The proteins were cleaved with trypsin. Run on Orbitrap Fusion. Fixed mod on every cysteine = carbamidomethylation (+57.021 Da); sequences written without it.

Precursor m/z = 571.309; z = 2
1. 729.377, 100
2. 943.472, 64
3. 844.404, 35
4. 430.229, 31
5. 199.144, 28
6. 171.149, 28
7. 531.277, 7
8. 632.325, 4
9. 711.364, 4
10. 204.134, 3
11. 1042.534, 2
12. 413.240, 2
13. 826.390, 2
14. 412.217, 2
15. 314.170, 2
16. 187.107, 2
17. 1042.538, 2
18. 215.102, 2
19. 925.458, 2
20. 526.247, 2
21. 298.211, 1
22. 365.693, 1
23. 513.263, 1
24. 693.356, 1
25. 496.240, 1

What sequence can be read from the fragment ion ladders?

For the precursor at m/z 571.309 in charge state 2+, the neutral mass is 1140.603 Da.

The y ladder begins at 19.018 (water plus a proton) and is read from the C-terminus:
y2 204.134: +185.116 = a gap that may be G + K (this step gives no order)
y4 430.229: +226.095 = a gap that may be E + P (this step gives no order)
y5 531.277: +101.048 = T
y6 632.325: +101.048 = T
y7 729.377: +97.052 = P
y8 844.404: +115.027 = D
y9 943.472: +99.068 = V
y10 1042.538: +99.066 = V
From the end of the y ladder to the whole peptide (MH+): 99.07 = V

b series, read from the N-terminus, starting from a proton (1.007):
b2 199.144: +198.137 = a gap consistent with V + V
b3 298.211: +99.067 = V
b4 413.240: +115.029 = D

Reading, N- to C-terminus: VVVDPTT[226.095][185.116] (unresolved stretches are given as masses).

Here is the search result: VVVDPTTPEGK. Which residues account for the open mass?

226.095: PE, 226.095 by calculation
185.116: GK, 185.116 by calculation
Peptide mass: 1140.603 Da (calculated).

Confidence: 0.99
Peak assignments:
ion	m/z
y2	204.134
y4	430.229
y5	531.277
y6	632.325
y7	729.377
y8	844.404
y9	943.472
y10	1042.538
b2	199.144
b3	298.211
b4	413.240
y2-17	187.107
y4-18	412.217
y5-18	513.263
y7-18	711.364
y8-18	826.390
y9-18	925.458
a2	171.149
internal VD	215.102
internal VVD	314.170
internal PTTPE	526.247